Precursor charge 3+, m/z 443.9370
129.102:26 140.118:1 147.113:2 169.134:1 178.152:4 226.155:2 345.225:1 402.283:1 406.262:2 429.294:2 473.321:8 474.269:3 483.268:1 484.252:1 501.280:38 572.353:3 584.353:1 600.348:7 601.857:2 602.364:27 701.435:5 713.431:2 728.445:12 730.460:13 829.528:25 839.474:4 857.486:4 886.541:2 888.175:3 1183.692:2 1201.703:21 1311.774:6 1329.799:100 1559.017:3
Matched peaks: 1329.799 = precursor, 501.280 = b(4), 602.364 = y(5), 129.102 = y(1)-18, 829.528 = y(7), 730.460 = y(6), 728.445 = b(6), 473.321 = y(4), 600.348 = b(5), 857.486 = b(7), 839.474 = b(7)-18, 572.353 = a(5), 1183.692 = b(10), 713.431 = y(6)-17, 147.113 = y(1), 406.262 = y(7)-18^2, 402.283 = y(3), 584.353 = y(5)-18, 484.252 = b(4)-17, 483.268 = b(4)-18
ID: RTKDVKEAVRK
How sure: confident
PTMs: none
Theoretical neutral mass: 1328.7888 Da
Precursor error: +0.3 ppm
Intensity explained: 84%
Backbone bonds with an ion: 6 of 10
Protein's organism: Homo sapiens

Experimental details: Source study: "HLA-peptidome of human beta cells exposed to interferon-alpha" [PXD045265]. Sample organism: Homo sapiens. Sample details: strain: ECN90 beta-cell line; material: pancreatic beta cells; treatment: interferon-alpha; fraction: even HPLC fractions pool. The workflow contained no protease digestion step. Analysis was carried out on Q Exactive HF.